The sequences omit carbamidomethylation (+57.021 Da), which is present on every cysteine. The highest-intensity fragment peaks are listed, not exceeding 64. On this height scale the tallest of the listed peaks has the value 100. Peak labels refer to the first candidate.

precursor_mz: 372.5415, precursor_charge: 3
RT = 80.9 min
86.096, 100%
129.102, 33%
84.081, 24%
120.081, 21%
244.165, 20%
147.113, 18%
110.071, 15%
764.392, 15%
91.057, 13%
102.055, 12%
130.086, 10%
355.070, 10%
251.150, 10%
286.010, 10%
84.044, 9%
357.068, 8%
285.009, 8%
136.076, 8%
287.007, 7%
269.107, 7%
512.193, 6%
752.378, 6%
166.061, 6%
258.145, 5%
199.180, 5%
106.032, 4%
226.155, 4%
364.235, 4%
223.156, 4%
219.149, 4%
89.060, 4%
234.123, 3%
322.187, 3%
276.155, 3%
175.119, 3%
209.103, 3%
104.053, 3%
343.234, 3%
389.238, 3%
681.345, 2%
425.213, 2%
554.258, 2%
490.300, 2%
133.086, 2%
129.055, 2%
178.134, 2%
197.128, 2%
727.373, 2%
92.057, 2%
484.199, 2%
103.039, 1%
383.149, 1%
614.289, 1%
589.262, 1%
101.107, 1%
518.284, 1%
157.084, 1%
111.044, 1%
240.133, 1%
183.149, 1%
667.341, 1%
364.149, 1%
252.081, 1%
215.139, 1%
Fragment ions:
84.044 immonium E-H2O
84.081 immonium K-NH3
86.096 immonium L/I
101.107 immonium K
102.055 immonium E
110.071 immonium H
129.102 y1-H2O
130.086 y1-NH3
136.076 immonium Y
147.113 y1
199.180 a2
258.145 y2-H2O
276.155 y2
322.187 internal LHA
364.149 internal AYE
364.235 b3
389.238 y3
518.284 y4
681.345 y5
727.373 b6
752.378 y6
Peptide: LLHAYELEK
Confidence in the match: 0.98
Other contenders: none
Modified residues: none | Error: +0.4 ppm | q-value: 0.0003 | Residues the ladder does not order: L1-H3

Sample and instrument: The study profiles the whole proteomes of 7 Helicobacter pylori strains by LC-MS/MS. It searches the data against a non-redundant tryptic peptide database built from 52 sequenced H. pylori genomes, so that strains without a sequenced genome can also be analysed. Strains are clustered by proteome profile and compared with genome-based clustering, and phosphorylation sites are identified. Conditions of this sample: organism: Helicobacter pylori. The proteins underwent trypsin digestion.